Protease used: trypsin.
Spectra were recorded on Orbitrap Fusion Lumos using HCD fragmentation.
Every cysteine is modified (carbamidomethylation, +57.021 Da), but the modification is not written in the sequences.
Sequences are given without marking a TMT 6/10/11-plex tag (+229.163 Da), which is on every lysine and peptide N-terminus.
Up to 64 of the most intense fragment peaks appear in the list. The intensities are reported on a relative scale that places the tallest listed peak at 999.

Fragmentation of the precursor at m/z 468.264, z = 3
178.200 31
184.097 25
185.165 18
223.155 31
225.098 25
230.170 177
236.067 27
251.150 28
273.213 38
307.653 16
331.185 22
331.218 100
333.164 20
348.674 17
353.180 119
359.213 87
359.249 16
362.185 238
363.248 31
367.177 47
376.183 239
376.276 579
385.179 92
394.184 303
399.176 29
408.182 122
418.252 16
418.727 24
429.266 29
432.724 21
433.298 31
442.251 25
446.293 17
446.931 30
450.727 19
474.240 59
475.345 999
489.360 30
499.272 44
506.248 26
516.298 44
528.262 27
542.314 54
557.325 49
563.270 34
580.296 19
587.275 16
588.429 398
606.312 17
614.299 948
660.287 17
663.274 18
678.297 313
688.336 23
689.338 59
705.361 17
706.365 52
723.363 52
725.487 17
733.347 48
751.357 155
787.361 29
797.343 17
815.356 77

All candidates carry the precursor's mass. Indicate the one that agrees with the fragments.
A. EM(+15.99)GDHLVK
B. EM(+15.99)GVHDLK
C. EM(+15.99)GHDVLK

Answer: A

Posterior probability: 99%
Fragment ions:
376.28  y1
475.35  y2
588.43  y3
725.49  y4
363.25  y4^2+
359.21  b1
506.25  b2
563.27  b3
678.30  b4
815.36  b5
408.18  b5^2+
359.25  y1-NH3
442.25  b2-CH4SO
499.27  b3-CH4SO
614.30  b4-CH4SO
660.29  b4-H2O
751.36  b5-CH4SO
797.34  b5-H2O
399.18  b5-H2O^2+
331.22  a1
787.36  a5
446.93  parent-CH4SO^3+
223.16  int(HL-CO)
251.15  int(HL)
230.17  tag ion